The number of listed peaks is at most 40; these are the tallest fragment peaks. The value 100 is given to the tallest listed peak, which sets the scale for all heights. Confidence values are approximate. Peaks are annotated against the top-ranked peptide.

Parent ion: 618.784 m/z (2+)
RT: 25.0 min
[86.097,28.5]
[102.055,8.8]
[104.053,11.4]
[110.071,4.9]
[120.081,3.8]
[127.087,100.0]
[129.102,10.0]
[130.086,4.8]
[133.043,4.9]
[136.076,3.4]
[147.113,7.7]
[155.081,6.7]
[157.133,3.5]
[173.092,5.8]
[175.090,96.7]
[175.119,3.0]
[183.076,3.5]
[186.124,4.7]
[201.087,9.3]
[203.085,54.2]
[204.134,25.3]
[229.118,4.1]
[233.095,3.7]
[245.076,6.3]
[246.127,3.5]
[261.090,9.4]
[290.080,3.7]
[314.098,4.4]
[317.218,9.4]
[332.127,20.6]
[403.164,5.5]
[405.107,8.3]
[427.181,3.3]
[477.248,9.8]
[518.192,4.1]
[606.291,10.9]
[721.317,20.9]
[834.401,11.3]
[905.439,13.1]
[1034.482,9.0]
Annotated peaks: 147.113 (y1 +K), 204.134 (y2 +G), 317.218 (y3 +I), 477.248 (y4 +C(+57.02)), 606.291 (y5 +E), 721.317 (y6 +D), 834.401 (y7 +L), 905.439 (y8 +A), 1034.482 (y9 +E), 203.085 (b2 +AM), 332.127 (b3 +E), 403.164 (b4 +A), 129.102 (y1-H2O), 130.086 (y1-NH3), 186.124 (y2-H2O), 175.090 (a2), 173.092 (internal-EA-CO), 183.076 (internal-EA-H2O), 201.087 (internal-EA), 229.118 (internal-LD), 233.095 (internal-ME-CO), 245.076 (internal-DE), 261.090 (internal-ME), 290.080 (internal-EC(+57.02)), 405.107 (internal-DEC(+57.02)), 518.192 (internal-LDEC(+57.02)), 86.097 (immonium L/I), 102.055 (immonium E), 104.053 (immonium M), 133.043 (immonium C(cam))
Proposed sequence: AMEALDEC(+57.02)IGK
Certainty: firm
PTMs: carbamidomethylation on C8 | Matched intensity: 76% | Bonds covered: 9 of 10 | Protein match: 2,3-bisphosphoglycerate-independent phosphoglycerate mutase (gpmI, B6EHF5) | Position in protein: 421-431 | Taxon: Aliivibrio salmonicida | Stretches of unproven order: A1-M2

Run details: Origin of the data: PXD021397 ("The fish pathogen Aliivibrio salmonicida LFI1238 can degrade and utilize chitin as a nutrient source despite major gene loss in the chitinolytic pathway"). The sample comes from Aliivibrio salmonicida LFI1238. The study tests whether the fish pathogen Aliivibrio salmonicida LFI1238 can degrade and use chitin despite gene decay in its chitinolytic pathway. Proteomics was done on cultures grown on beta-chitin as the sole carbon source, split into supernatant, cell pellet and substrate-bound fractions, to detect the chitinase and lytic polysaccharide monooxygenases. Sample details: strain: LFI1238; medium: minimal medium with 1% beta-chitin as sole carbon source; time: mid-exponential phase. The sample was digested using trypsin. Recorded with HCD fragmentation (instrument: Q Exactive).